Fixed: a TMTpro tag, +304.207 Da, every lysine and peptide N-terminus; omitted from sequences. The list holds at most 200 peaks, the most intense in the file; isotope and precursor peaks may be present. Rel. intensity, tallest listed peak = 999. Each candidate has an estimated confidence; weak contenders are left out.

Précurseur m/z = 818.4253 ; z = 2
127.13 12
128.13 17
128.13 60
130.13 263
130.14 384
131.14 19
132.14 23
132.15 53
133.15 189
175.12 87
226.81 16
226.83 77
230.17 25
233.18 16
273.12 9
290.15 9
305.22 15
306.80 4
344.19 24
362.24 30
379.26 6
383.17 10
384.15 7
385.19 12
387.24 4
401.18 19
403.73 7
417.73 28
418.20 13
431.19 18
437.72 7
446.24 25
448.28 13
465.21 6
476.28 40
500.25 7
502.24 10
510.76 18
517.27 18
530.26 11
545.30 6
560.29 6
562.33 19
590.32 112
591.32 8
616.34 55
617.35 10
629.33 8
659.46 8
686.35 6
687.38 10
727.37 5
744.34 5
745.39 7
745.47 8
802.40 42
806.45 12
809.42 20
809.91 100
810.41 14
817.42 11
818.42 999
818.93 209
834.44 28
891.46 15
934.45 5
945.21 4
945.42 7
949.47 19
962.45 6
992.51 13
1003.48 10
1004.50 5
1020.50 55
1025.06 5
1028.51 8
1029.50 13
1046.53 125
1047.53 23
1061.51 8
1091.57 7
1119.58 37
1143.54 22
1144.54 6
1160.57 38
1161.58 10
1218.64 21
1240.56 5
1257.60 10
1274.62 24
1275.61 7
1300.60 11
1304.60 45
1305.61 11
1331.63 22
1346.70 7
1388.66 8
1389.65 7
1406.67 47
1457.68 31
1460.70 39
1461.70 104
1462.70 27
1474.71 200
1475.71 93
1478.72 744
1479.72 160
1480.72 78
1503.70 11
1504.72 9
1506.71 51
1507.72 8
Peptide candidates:
* GNNPFGEVVQDR, 0.99
Modified residues: only the fixed ones; Formula: C64[13C]7H111N19[15N]2O23; Calculated mass: 1634.8337 Da; Explained intensity: 62%; Bond coverage: 11 of 11; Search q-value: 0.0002; Residues the ladder does not order: none
Peak annotations:
| m/z | ion |
|---|---|
| 127.13 | reporter |
| 128.13 | reporter |
| 128.13 | reporter |
| 130.13 | reporter |
| 130.14 | reporter |
| 131.14 | reporter |
| 132.14 | reporter |
| 132.15 | reporter |
| 133.15 | reporter |
| 175.12 | y1 |
| 273.12 | y2-17 |
| 290.15 | y2 |
| 305.22 | intact tag |
| 362.24 | b1 |
| 401.18 | y3-17 |
| 418.20 | y3 |
| 431.19 | internal PFGE |
| 448.28 | a2 |
| 476.28 | b2 |
| 500.25 | y4-17 |
| 517.27 | y4 |
| 530.26 | internal PFGEV |
| 562.33 | a3 |
| 590.32 | b3 |
| 616.34 | y5 |
| 617.35 | y5+i |
| 629.33 | internal PFGEVV |
| 687.38 | b4 |
| 727.37 | y6-18 |
| 745.39 | y6 |
| 802.40 | y7 |
| 806.45 | a5 |
| 809.42 | prec-18^2 |
| 809.91 | prec-17^2 |
| 810.41 | prec-17^2+i |
| 818.42 | prec^2 |
| 818.93 | prec^2+i |
| 834.44 | b5 |
| 891.46 | b6 |
| 949.47 | y8 |
| 992.51 | a7 |
| 1003.48 | b7-17 |
| 1020.50 | b7 |
| 1028.51 | y9-18 |
| 1029.50 | y9-17 |
| 1046.53 | y9 |
| 1047.53 | y9+i |
| 1091.57 | a8 |
| 1119.58 | b8 |
| 1143.54 | y10-17 |
| 1144.54 | y10-17+i |
| 1160.57 | y10 |
| 1161.58 | y10+i |
| 1218.64 | b9 |
| 1274.62 | y11 |
| 1346.70 | b10 |

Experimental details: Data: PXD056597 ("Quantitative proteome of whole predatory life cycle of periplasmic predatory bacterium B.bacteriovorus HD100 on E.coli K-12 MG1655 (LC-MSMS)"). The sample was taken from Bdellovibrio bacteriovorus HD100. Digest: trypsin. Acquisition instrument: Orbitrap Fusion Lumos.